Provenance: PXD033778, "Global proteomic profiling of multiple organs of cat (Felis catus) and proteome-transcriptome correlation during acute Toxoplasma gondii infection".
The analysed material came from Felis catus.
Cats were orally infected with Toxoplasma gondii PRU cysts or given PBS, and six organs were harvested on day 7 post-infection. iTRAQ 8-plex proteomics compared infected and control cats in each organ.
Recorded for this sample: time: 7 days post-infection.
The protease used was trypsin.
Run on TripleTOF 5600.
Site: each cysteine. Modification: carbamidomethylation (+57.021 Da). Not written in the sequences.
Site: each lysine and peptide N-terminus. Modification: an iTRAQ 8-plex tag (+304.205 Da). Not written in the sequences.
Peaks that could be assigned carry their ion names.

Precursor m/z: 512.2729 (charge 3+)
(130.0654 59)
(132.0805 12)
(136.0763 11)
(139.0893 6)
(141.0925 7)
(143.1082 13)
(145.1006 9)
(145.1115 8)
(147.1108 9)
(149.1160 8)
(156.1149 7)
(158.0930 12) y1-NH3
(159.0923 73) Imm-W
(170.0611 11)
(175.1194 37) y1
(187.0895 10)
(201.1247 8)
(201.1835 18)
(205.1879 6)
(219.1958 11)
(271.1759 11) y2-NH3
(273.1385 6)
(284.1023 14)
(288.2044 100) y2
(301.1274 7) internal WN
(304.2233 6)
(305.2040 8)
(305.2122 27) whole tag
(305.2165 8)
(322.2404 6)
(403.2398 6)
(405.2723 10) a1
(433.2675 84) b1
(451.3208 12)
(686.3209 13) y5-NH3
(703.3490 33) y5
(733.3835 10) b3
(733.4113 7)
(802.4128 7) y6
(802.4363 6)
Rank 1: QWNVNWDIR
Confidence: very high
Modified residues: only the fixed ones | Calculated mass: 1533.7995 Da | Precursor error: -1.7 ppm | Matched intensity: 59% | Backbone bonds with an ion: 5 of 8 | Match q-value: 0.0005 | Stretches of unproven order: W2-N3, N5-D7